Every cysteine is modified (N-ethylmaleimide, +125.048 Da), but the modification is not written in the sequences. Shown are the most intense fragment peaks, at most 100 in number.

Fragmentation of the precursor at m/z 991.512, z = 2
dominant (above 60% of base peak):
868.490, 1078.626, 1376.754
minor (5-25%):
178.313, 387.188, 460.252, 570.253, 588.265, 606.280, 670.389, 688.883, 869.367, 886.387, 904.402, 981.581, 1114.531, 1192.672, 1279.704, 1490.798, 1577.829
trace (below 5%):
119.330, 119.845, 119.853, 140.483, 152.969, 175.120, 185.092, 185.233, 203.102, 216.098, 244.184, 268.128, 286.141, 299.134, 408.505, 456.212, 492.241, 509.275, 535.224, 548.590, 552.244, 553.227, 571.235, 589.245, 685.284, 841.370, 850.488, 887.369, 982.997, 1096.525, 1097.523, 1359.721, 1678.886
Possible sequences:
1) TTTTSNPSNPIPTPLPSTR (0.99)
Modified residues: none; Share of listed intensity explained: 86%; Bonds covered: 13 of 18; Protein: Uncharacterized protein (AAT19DRAFT_11297, A0A2S9ZXQ7); Protein positions: 74-92; Precursor neutral mass: 1981.009 Da; Order taken from the database: P12-T13, P14-L15, P16-T18
What each peak is:
y(1) 175.12
b(2)-H2O 185.09
b(2) 203.10
b(3)-H2O 286.14
int(SNP) 299.13
b(4)-H2O 387.19
y(4) 460.25
int(PSNPI) 509.28
b(6)-H2O 588.27
b(6)-NH3 589.25
b(6) 606.28
y(6) 670.39
y(13)++ 688.88
y(8)-H2O 850.49
y(8) 868.49
b(9)-H2O 886.39
b(9)-NH3 887.37
b(9) 904.40
y(9) 981.58
prec-NH3++ 983.00
y(10) 1078.63
b(11)-H2O 1096.53
b(11)-NH3 1097.52
b(11) 1114.53
y(11) 1192.67
y(12) 1279.70
y(13)-NH3 1359.72
y(13) 1376.75
y(14) 1490.80
y(15) 1577.83
y(16) 1678.89

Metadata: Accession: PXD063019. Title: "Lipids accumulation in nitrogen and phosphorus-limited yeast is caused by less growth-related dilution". The study's record names Yarrowia lipolytica and Rhodotorula toruloides. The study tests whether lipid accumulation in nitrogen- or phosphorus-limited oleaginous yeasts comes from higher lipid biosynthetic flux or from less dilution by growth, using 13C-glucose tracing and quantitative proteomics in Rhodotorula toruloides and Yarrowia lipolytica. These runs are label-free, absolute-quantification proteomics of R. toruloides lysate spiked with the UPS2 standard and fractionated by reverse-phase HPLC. Recorded for this sample: strain: IFO0880; material: cells; method: label-free data-dependent acquisition, Orbitrap Fusion Lumos. Protease: trypsin. Acquired with HCD fragmentation.